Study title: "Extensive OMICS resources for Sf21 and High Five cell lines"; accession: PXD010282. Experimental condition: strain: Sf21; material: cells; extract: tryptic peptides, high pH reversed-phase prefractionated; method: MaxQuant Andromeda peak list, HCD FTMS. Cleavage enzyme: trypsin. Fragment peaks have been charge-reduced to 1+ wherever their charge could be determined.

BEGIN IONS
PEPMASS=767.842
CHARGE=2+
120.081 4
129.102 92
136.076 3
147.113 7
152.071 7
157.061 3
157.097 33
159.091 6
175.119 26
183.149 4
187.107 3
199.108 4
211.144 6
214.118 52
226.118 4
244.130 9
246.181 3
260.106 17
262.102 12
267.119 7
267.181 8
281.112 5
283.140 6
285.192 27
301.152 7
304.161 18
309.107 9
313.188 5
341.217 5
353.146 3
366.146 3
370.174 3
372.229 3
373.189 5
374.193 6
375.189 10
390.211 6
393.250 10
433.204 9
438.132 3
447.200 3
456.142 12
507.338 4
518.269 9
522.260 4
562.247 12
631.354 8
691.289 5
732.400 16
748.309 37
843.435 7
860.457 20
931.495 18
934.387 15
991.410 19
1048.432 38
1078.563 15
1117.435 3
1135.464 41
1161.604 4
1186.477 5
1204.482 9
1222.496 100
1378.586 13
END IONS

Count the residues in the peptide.
15 residues in total.

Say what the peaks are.
ion	m/z
y11	1222.50
a2	129.10
b3	214.12
y10	1135.46
y9	1048.43
y6	748.31
b2	157.10
a4	285.19
y1	175.12
y8	991.41
y2	304.16
y7	934.39
y13	1378.59
y4	562.25
y3	433.20
y11-H2O	1204.48
internal GVS	244.13
imm(W)	159.09
b4	313.19
y5	691.29
internal GVS-H2O	226.12
internal VS	187.11

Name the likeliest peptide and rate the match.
{"GVGVSSGGWGEEEER": "firm"}